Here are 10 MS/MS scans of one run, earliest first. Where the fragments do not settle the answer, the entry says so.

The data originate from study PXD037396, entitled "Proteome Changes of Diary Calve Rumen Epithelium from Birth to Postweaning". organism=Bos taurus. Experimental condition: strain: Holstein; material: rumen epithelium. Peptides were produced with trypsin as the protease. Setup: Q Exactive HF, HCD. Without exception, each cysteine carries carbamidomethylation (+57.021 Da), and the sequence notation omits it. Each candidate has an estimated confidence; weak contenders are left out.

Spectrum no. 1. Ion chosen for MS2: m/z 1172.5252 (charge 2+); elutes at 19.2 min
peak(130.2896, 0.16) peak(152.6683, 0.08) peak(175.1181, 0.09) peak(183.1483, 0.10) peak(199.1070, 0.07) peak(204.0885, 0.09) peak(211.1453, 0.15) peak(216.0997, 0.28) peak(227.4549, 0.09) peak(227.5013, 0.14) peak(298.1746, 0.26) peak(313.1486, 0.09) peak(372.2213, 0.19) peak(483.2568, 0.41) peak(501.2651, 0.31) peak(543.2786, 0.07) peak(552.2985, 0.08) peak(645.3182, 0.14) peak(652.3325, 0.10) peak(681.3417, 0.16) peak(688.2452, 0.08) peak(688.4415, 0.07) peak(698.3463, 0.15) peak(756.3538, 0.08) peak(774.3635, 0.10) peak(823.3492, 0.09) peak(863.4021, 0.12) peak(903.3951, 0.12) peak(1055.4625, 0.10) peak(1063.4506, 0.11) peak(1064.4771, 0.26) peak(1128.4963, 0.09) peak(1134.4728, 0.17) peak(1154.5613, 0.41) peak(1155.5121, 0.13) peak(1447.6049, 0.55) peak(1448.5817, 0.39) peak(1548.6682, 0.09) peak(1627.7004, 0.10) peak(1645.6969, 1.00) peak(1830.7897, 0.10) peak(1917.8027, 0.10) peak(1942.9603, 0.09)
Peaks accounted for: 501.2651 y4 | 645.3182 y6 +GS | 774.3635 y7 +E | 903.3951 y8 +E | 1063.4506 y9 +C | 1134.4728 y10 +A | 1447.6049 y13 +PTD | 1548.6682 y14 +T | 1645.6969 y15 +P | 823.3492 y15++ | 1830.7897 y17 +GQ | 1917.8027 y18 +S | 1064.4771 y20++ +PL | 1128.4963 y21++ +Q | 216.0997 b2 +SQ | 313.1486 b3 +P | 698.3463 b7 | 483.2568 y4-H2O | 756.3538 y7-H2O | 1627.7004 y15-H2O | 1055.4625 y20-H2O++ | 183.1483 int PL-CO | 199.1070 int PT | 211.1453 int PL | 298.1746 int PLS
Call: SQPLSGQPTPTDACEEGSPQEK picked at isotope +1
ID confidence: 99%
Modified residues: only the fixed ones
Share of listed intensity explained: 66%
Bond coverage: 14 of 21
Source protein: Crystallin beta-gamma domain containing 1 (CRYBG1, A0A3Q1MCW7)
Protein positions: 167-188

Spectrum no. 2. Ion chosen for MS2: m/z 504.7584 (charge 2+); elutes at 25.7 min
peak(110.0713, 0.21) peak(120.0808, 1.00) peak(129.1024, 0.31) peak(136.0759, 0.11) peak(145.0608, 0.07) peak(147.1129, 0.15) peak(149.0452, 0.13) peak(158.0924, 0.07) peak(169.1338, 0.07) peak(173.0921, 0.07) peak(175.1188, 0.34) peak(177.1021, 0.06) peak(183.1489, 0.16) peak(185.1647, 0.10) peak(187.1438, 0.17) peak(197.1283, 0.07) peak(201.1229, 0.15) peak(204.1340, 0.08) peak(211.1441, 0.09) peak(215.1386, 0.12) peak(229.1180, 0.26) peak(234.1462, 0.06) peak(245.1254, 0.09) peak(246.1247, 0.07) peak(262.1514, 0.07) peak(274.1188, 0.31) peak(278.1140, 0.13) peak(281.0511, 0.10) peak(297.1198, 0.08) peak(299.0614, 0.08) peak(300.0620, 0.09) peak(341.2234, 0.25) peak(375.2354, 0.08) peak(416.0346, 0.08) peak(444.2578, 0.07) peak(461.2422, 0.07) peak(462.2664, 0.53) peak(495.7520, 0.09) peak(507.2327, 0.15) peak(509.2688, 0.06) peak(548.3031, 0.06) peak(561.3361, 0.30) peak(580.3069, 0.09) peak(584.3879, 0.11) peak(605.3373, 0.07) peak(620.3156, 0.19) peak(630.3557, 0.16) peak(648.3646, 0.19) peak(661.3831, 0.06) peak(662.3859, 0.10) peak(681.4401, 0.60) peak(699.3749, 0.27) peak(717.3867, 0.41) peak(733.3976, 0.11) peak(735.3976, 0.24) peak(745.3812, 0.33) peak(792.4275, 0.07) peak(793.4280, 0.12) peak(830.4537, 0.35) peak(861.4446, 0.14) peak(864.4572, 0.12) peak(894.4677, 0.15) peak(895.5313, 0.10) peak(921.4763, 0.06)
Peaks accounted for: 175.1188 y1 +R | 262.1514 y2 +S | 375.2354 y3 +L | 462.2664 y4 +S | 561.3361 y5 +V | 630.3557 y6 +S(-h2o) | 717.3867 y7 +S | 864.4572 y8 +F | 921.4763 y9 +G | 461.2422 y9++ | 145.0608 b2 +SG | 158.0924 y1-NH3 | 245.1254 y2-NH3 | 444.2578 y4-H2O | 699.3749 y7-H2O | 274.1188 b3-H2O | 495.7520 precursor-H2O++ | 120.0808 F immonium
Call: SGFSS(-h2o)VSLSR
ID confidence: 45%
Other possibilities: SGFS(-h2o)SVSLSR (prob. 45%)

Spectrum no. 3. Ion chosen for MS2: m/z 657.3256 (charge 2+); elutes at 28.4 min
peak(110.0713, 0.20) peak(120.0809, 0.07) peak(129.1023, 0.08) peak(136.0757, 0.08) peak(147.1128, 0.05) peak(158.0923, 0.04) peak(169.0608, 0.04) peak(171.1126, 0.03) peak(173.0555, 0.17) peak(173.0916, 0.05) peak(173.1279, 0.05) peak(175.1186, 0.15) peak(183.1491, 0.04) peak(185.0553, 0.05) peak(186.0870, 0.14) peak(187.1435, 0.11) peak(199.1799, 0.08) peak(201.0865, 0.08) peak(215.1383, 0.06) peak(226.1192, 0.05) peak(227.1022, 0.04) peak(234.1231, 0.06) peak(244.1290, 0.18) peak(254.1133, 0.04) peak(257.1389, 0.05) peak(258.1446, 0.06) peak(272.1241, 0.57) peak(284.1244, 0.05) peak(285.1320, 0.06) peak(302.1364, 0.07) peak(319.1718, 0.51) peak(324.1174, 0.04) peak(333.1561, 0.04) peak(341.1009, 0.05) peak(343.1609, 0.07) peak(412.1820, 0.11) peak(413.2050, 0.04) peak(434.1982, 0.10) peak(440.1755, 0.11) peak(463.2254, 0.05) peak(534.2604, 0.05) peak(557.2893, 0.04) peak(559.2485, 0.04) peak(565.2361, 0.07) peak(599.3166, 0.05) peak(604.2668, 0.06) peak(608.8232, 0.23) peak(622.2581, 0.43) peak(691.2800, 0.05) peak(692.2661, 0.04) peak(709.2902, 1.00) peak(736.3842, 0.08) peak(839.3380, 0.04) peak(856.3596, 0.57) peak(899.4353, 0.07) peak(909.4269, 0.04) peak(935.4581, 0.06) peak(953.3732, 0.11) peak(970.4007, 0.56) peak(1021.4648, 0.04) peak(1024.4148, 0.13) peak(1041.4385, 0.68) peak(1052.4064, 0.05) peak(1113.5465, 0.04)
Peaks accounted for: 147.1128 y1 +K | 599.3166 y5 | 736.3842 y6 +H | 899.4353 y7 +Y | 557.2893 y9++ +TL | 201.0865 b2 +AE | 302.1364 b3 +T | 129.1023 y1-H2O | 258.1446 y2-H2O | 284.1244 b3-H2O | 173.0916 a2 | 110.0713 H immonium | 136.0757 Y immonium
Call: AETLYHSVHEK
ID confidence: 75%
Other possibilities: something unlisted (prob. 25%)

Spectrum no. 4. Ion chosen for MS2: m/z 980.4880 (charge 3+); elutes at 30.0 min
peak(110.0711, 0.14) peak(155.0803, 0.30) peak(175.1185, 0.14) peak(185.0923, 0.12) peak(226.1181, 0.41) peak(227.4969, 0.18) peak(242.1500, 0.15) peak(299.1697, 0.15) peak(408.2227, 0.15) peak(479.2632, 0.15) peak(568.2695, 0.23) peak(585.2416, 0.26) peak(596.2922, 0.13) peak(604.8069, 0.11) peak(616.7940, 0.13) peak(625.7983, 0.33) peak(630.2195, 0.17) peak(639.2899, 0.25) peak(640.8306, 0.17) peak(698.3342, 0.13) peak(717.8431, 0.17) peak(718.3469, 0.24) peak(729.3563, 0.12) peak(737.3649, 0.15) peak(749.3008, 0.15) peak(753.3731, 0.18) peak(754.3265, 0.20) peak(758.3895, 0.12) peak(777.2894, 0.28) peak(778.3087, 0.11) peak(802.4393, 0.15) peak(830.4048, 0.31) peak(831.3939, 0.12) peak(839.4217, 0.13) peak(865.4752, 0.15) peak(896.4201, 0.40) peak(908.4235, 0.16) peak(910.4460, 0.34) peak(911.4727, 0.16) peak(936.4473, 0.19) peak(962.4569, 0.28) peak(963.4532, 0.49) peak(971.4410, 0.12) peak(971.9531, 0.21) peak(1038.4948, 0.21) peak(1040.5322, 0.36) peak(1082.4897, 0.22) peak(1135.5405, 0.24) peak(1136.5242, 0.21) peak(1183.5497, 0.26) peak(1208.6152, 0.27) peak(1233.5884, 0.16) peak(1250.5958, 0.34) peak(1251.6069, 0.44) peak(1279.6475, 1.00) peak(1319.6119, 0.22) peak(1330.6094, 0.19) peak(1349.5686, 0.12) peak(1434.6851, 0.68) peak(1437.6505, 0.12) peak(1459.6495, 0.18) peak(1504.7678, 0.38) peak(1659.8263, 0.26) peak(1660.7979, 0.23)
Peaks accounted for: 585.2416 y6 | 698.3342 y7 +L | 1250.5958 y13 | 625.7983 y13++ | 1434.6851 y15 +PS | 717.8431 y15++ | 753.3731 y16++ +A | 830.4048 y18++ +PG | 242.1500 b2 +LQ | 299.1697 b3 +G | 758.3895 b8 | 1040.5322 b11 +PAN | 1208.6152 b13 +PA | 604.8069 b13++ | 1279.6475 b14 +A | 1504.7678 b17 +PGA | 185.0923 y2-H2O | 1135.5405 y12-H2O | 1136.5242 y12-NH3 | 568.2695 y12-H2O++ | 1233.5884 y13-NH3 | 616.7940 y13-H2O++ | 1319.6119 y14-H2O | 596.2922 b13-NH3++ | 155.0803 int PG | 226.1181 int GAP | 110.0711 H immonium | 718.3469 y15++ M+1 | 1251.6069 y13 M+1
Call: LQGAPGPHPANPAAPGAPSPGAQAQLGMGHSP picked at isotope +1
ID confidence: 90%
Modified residues: none
Share of listed intensity explained: 53%
Bond coverage: 11 of 31
Source protein: Small ribosomal subunit protein uS2m (MRPS2, P82923)
Protein positions: 262-293

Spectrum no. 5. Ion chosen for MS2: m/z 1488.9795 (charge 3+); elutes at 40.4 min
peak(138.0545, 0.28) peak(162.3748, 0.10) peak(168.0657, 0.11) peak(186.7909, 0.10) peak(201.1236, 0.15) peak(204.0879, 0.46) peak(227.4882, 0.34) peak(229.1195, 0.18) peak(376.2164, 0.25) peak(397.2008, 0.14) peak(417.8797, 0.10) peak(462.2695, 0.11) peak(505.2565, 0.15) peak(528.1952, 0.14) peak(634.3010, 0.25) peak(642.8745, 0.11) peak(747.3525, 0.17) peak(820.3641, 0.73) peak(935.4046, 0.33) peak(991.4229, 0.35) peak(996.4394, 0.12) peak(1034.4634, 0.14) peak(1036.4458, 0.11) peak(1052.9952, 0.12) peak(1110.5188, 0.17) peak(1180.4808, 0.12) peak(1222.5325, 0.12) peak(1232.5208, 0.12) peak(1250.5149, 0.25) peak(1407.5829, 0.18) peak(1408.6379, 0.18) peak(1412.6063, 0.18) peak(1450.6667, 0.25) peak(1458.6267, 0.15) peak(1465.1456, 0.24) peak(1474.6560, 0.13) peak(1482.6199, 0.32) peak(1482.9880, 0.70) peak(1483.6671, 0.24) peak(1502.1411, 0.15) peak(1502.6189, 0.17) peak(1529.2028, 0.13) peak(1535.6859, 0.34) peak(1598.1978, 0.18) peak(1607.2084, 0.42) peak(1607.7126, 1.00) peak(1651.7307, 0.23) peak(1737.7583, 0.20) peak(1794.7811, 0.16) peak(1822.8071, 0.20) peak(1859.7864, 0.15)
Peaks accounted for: 376.2164 y3 +TQK | 505.2565 y4 +E | 634.3010 y5 +E | 820.3641 y7 +GE | 935.4046 y8 +D | 1034.4634 y9 +V | 1407.5829 y12 +EDE | 1535.6859 y13 +K | 1502.1411 y26++ | 1607.2084 y28++ +PL | 229.1195 b2 +DI | 747.3525 b7 | 991.4229 b9 +ED | 1250.5149 b11 +CV | 1180.4808 b21++ | 1598.1978 y28-H2O++ | 1232.5208 b11-H2O | 201.1236 a2 | 1222.5325 a11 | 1482.6199 precursor-NH3+++ | 1607.7126 y28++ M+1
Call: DISTSKDEDCVPLGGECHEDDINELVKEDEVDGEEETQK picked at isotope +2
ID confidence: 50%
Other possibilities: DISTSKDEDCVPLGGECHEDDIN(deam)ELVKEDEVDGEEETQK picked at isotope +1 (prob. 40%)
Source protein: Craniofacial development protein 2 (CFDP2, O02751)
Protein positions: 8-46

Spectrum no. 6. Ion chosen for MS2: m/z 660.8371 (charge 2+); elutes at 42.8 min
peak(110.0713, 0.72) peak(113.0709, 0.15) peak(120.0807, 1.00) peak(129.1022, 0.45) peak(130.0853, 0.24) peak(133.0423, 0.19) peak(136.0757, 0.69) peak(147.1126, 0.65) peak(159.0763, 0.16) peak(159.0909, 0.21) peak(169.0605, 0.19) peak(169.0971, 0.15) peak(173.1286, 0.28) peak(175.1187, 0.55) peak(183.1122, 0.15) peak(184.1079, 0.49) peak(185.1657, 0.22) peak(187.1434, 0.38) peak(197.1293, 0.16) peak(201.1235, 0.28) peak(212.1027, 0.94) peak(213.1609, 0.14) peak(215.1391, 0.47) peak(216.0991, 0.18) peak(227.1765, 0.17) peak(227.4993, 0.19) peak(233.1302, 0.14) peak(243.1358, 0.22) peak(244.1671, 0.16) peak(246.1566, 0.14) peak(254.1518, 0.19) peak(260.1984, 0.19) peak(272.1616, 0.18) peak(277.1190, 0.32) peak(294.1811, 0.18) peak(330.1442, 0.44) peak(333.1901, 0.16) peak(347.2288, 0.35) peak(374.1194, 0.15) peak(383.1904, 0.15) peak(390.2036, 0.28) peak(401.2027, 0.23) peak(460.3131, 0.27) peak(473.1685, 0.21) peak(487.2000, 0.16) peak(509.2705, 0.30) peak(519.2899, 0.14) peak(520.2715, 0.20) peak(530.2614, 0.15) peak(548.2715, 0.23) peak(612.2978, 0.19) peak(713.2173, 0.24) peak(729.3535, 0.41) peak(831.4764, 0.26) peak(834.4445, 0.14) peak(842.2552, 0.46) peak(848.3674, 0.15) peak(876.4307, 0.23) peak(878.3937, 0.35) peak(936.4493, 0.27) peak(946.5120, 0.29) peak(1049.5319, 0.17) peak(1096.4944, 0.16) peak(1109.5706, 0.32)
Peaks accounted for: 147.1126 y1 +K | 260.1984 y2 +L | 347.2288 y3 +S | 460.3131 y4 +I | 831.4764 y7 +EEI | 946.5120 y8 +D | 1109.5706 y9 +Y | 212.1027 b2 +(+26)-AN | 129.1022 y1-H2O | 130.0853 y1-NH3 | 473.1685 b4-NH3 | 184.1079 a2 | 374.1194 int DEE | 487.2000 int DEEI | 136.0757 Y immonium
Call: (+26)-ANYDEEIISLK
ID confidence: 80%
Other possibilities: something unlisted (prob. 20%)

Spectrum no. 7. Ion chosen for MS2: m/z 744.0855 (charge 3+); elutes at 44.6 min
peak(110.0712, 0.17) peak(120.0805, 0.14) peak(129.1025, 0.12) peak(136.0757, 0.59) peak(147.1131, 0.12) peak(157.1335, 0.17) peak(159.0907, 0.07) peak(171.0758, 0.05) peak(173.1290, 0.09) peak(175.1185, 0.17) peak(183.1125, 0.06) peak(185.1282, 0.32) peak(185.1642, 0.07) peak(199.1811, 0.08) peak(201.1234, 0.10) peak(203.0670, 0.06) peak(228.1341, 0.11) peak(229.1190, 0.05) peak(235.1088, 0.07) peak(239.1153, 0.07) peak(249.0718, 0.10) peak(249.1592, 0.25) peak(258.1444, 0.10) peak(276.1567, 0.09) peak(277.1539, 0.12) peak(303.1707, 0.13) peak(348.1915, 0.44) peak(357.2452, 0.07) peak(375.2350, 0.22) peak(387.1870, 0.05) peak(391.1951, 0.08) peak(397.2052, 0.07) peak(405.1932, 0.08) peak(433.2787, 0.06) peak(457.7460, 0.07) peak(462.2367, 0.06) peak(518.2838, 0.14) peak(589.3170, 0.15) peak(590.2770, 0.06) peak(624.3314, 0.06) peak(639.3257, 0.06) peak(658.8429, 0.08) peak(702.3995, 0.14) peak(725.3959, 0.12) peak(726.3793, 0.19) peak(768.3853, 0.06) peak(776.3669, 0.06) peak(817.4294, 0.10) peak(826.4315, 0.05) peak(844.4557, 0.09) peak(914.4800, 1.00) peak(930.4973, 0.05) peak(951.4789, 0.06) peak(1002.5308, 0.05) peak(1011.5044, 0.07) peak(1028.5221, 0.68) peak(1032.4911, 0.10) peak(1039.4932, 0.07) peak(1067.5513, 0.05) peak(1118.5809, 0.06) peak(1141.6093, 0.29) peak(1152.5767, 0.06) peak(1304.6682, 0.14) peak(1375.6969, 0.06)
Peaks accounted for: 147.1131 y1 +K | 276.1567 y2 +E | 930.4973 y7 | 1067.5513 y8 +H | 826.4315 y13++ | 129.1025 y1-H2O | 258.1444 y2-H2O | 589.3170 y9-H2O++ | 817.4294 y13-H2O++ | 199.1811 a2 | 110.0712 H immonium | 136.0757 Y immonium
Call: LLTHITLELQHYHQLLEK picked at isotope +1
ID confidence: 60%
Other possibilities: something unlisted (prob. 40%)

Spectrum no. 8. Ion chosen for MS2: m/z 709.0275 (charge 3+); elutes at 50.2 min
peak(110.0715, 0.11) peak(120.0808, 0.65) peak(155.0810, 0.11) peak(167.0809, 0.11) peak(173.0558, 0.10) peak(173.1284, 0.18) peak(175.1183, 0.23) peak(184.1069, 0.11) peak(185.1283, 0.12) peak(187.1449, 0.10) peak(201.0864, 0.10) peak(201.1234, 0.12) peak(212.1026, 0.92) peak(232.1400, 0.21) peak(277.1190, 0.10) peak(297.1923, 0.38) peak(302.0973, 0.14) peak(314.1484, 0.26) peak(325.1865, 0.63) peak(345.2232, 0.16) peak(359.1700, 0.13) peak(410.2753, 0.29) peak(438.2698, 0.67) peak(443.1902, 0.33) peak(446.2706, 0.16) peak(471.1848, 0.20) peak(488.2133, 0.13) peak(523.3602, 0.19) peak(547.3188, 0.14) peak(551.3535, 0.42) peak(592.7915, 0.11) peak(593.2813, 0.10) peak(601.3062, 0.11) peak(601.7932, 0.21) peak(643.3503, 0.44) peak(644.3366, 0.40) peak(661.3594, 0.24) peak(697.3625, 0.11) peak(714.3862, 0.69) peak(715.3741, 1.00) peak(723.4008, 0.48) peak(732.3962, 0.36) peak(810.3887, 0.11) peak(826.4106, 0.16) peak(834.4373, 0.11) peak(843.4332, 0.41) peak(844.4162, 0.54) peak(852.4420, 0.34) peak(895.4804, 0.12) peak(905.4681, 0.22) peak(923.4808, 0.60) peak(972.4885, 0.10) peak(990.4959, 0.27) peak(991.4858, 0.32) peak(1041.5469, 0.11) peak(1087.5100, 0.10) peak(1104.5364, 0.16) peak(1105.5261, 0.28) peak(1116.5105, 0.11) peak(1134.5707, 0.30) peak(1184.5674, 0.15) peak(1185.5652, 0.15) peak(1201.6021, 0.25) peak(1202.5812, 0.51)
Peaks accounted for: none made
Call: unknown

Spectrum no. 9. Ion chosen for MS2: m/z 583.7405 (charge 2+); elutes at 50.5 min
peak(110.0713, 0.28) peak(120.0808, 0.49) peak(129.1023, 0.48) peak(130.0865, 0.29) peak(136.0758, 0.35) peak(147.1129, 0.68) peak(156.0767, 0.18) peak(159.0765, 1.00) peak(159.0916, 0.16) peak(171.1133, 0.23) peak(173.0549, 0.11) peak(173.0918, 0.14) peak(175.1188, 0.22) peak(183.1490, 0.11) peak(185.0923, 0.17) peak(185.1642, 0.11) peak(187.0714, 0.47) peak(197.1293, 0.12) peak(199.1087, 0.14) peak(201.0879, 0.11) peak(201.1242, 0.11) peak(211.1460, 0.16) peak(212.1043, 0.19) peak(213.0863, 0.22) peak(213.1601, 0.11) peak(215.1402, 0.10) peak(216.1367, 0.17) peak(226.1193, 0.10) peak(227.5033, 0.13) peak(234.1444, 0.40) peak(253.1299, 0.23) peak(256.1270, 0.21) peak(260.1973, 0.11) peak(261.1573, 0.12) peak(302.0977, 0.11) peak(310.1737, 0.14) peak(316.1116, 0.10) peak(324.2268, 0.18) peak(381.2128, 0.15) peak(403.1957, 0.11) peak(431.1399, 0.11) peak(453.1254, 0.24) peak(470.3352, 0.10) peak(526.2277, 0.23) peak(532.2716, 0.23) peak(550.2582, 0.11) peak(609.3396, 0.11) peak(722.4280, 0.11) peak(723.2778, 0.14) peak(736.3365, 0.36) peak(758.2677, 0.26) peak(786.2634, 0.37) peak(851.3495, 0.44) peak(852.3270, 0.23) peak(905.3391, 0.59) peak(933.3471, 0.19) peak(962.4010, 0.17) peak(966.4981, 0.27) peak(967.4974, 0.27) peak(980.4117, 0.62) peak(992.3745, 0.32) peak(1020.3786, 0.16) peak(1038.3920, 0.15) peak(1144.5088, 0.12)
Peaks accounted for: none made
Call: no reliable match

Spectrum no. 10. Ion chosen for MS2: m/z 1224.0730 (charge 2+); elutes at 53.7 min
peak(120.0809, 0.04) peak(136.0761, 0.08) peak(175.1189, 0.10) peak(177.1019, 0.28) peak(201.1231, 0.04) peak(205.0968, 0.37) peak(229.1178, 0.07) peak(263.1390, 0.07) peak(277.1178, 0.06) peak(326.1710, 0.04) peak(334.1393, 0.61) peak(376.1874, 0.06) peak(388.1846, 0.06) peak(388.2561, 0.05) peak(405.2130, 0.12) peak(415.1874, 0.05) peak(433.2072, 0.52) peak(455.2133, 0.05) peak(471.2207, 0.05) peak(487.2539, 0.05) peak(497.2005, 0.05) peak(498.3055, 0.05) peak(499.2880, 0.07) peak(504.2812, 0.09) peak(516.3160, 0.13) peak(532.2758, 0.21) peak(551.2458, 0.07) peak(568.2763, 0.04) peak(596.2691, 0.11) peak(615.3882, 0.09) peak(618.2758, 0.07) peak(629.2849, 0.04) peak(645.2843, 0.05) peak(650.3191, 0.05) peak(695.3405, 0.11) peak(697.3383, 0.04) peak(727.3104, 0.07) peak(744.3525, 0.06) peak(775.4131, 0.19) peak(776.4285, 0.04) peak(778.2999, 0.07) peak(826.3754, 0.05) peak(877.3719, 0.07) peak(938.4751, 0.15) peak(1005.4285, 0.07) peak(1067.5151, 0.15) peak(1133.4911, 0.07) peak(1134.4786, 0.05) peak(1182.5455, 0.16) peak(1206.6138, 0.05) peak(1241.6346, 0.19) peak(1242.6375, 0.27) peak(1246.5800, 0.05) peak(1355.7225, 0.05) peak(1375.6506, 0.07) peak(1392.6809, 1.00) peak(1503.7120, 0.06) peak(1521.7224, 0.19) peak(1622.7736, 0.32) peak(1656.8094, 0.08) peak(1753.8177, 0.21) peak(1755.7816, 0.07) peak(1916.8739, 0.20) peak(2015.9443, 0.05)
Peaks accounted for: none made
Call: unknown